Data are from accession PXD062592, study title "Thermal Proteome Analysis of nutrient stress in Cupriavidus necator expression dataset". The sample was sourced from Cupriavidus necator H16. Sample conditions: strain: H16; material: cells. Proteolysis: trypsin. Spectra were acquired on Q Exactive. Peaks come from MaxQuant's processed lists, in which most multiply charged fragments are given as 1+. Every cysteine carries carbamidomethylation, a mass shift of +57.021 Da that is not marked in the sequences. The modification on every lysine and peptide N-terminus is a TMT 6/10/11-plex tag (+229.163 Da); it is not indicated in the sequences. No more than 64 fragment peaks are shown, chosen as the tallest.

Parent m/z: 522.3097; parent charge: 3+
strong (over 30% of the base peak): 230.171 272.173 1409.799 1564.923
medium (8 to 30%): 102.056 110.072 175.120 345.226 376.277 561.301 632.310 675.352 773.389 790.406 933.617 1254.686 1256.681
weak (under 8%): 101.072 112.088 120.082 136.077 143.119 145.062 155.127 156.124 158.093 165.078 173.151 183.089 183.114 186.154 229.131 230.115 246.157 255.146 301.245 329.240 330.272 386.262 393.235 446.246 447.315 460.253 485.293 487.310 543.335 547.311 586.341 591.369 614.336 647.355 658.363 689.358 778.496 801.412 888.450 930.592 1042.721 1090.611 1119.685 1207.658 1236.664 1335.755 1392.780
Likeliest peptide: SEADKEAK (prob. 50%)
Precursor neutral mass: 1563.907 Da
Peak labels: y1 at 376.277; y2 at 447.315; y4 at 933.617; y6 at 1119.685; b2 at 446.246; b4 at 632.310; precursor at 1564.923; imm(E) at 102.056; whole tag at 230.171